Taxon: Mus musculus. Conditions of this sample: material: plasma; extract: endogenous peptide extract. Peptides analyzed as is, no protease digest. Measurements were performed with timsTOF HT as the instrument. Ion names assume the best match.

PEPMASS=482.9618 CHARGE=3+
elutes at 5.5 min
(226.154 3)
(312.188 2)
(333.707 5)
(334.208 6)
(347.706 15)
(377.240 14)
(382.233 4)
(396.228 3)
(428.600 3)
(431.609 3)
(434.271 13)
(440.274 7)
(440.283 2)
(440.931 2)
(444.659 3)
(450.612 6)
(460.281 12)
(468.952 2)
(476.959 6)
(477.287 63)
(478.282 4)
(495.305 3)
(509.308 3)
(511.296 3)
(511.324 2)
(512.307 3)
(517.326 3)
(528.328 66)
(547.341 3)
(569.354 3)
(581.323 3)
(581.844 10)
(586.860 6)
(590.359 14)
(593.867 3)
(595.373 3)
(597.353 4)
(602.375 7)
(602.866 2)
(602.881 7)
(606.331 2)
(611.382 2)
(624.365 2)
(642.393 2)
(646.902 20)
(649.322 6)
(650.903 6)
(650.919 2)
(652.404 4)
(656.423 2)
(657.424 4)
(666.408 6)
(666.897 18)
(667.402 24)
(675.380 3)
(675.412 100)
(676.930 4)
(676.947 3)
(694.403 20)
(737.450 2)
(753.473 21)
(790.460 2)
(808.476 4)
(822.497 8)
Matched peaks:
226.154: internal PK
312.188: b6++
347.706: b7++
377.240: y6++
396.228: b8++
450.612: y12+++
460.281: b9++
476.959: p-H2O+++
477.287: p-NH3+++
478.282: b5-NH3
495.305: b5
511.296: y4-NH3
528.328: y4
581.844: y10-NH3++
586.860: b11++
590.359: y10++
606.331: b6-NH3
642.393: b12-NH3++
646.902: y11++
650.903: b12++
656.423: y5
666.408: a7
666.897: y12-NH3++
667.402: y12-NH3++ M+1
675.412: y12++
694.403: b7
753.473: y6
First choice: PGLARQAPKPRKQ (confidence 0.99)
Elemental formula: C63H111N23O16
Calculated monoisotopic mass: 1445.8579 Da
Intensity explained: 76%
Backbone bonds with an ion: 10 of 12
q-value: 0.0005
Protein's organism: Homo sapiens
Precursor neutral mass: 1445.864 Da
Residues the ladder does not order: A4-R5, P10-R11